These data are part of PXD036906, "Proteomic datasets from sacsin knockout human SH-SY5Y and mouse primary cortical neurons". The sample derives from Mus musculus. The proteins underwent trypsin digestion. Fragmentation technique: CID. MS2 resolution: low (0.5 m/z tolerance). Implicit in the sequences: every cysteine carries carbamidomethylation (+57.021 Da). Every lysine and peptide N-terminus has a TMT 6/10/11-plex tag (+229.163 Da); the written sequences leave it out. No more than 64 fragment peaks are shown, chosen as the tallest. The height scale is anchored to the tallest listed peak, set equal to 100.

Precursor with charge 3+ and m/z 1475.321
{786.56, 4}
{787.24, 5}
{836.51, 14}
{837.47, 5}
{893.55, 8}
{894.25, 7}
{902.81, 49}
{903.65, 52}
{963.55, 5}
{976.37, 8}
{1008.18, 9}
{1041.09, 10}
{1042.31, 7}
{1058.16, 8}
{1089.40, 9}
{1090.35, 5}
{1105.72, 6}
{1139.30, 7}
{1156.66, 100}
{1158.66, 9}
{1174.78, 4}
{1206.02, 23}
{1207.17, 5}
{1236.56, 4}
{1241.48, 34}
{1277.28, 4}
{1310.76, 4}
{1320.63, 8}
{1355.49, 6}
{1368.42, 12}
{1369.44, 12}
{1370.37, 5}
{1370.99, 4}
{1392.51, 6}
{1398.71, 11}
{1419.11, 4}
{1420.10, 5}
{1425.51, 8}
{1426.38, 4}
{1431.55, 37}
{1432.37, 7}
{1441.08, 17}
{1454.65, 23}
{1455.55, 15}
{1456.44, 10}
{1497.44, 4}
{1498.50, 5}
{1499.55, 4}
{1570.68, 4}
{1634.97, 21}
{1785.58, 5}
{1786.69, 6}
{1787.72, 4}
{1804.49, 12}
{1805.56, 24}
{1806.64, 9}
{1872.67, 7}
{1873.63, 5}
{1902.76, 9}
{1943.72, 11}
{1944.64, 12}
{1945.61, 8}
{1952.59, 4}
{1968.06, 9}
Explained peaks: {"b15 2+": 893.55, "y16 2+": 902.81, "y17 2+": 976.37, "y18 2+": 1041.09, "b10-H2O": 1236.56, "y22 2+": 1241.48, "b11": 1355.49, "y12": 1368.42, "y12 M+1": 1369.44, "b25-H2O 2+": 1398.71, "y26-H2O 2+": 1419.11, "b12": 1454.65, "b12 M+1": 1455.55, "y13": 1497.44, "b15": 1785.58, "y16": 1804.49, "b16": 1872.67, "b16 M+1": 1873.63, "b17": 1943.72, "b17 M+1": 1944.64}
Call: LGLGIDEDDPTVDDTSAAVTEEM[Oxidation]PPLEGDDDTSRMEEVD
Posterior probability: 90%
Molecular formula: C178[13C]4H288N43[15N]O79S2
Theoretical neutral mass: 4422.9417 Da
Intensity explained: 33%
Backbone bonds with an ion: 10 of 38